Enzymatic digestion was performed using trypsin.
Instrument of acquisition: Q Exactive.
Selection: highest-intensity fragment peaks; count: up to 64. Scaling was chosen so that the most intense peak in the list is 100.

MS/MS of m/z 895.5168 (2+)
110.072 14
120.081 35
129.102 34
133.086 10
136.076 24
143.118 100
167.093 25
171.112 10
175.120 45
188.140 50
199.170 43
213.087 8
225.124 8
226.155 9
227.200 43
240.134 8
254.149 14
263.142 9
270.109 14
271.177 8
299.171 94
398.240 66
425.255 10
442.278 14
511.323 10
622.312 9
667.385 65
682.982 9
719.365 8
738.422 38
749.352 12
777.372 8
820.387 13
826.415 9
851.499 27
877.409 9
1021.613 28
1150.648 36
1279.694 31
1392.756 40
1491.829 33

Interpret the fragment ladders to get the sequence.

Precursor: m/z 895.5168; charge: 2+; neutral mass: 1789.019 Da.

y ions in order from the C-terminus, measured from water plus a proton (19.018):
y1 175.120: +156.102 = R
y(n) 442.278: +267.158 = residues not identified by this step
y(n) 667.385: +225.107 = a gap that may be P + Q (this step gives no order)
y(n) 738.422: +71.037 = A
y(n) 851.499: +113.077 = L/I
y(n) 1021.613: +170.114 = a gap that may be A + V, or G + L/I (this step gives no order)
y(n) 1150.648: +129.035 = E
y(n) 1279.694: +129.046 = E
y(n) 1491.829: +212.135 = a gap that may be L/I + V (this step gives no order)
End of the y ladder to MH+: 298.20 = residues not identified by this step

The b ladder begins at 1.007 (a proton) and is read from the N-terminus:
b1 171.112: +170.105 = L/I with the terminal +57.02
b2 299.171: +128.059 = Q
b3 398.240: +99.069 = V
b4 511.323: +113.083 = L/I
b(n) 826.415: +315.092 = residues not identified by this step

Joining the ladders at b 826.415 and y 1021.613: 56.99 = G
Joining the ladders at b 826.415 and y 851.499: 113.12 = L/I

The steps fix [Carbamidomethyl]-LQVLEEGLLA<225.107><267.158>R, where a mass stands for residues that they leave open. Any L could be I.

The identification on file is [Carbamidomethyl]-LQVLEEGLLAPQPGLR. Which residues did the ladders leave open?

225.107: PQ, 225.111 by calculation
267.158: PGL, 267.158 by calculation
Peptide mass: 1789.010 Da (calculated).

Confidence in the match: 0.90
Marked peaks: 175.120 y1, 442.278 y4, 667.385 y6, 738.422 y7, 851.499 y8, 1021.613 y10, 1150.648 y11, 1279.694 y12, 1491.829 y14, 171.112 b1, 299.171 b2, 398.240 b3, 511.323 b4, 826.415 b7, 425.255 y4-NH3, 143.118 a1, 271.177 a2